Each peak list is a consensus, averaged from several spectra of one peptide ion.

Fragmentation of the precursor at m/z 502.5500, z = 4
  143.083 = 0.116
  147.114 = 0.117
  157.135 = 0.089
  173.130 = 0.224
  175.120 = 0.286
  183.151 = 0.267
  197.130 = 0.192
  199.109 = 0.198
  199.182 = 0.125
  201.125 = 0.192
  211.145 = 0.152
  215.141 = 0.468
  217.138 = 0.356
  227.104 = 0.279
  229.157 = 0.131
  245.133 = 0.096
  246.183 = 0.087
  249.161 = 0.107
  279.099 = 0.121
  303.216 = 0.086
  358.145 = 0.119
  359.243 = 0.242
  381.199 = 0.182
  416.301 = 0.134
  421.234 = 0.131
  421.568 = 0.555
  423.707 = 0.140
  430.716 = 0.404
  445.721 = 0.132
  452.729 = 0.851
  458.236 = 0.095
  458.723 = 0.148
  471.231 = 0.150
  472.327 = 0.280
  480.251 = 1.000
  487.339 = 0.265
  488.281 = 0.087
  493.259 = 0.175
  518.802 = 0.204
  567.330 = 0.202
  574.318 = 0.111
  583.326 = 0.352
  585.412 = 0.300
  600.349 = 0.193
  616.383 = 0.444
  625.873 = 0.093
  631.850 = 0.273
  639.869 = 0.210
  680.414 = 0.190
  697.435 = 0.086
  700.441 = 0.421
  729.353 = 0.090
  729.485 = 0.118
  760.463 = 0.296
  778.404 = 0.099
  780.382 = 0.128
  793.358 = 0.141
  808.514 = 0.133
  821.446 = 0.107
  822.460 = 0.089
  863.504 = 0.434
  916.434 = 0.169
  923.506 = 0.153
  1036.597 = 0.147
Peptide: RPIAEIKPMELLEALRK
Posterior probability: 0.99
Lower-ranked matches: n/a
Mods: none; Monoisotopic mass: 2006.1711 Da; Matched intensity: 24%
Annotated peaks: y(1) 147.114 | y(2) 303.216 | y(3) 416.301 | y(4) 487.339 | y(5) 616.383 | y(10)++ 600.349 | b(5) 567.330 | b(6) 680.414 | b(7) 808.514 | b(9) 1036.597 | b(9)++ 518.802 | b(10)++ 583.326 | b(11)++ 639.869 | b(3)-H2O++ 175.120 | b(10)-H2O++ 574.318 | int. PME 358.145 | int. PMEL 471.231

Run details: The sample was taken from Escherichia coli. MS/MS fragmentation: HCD.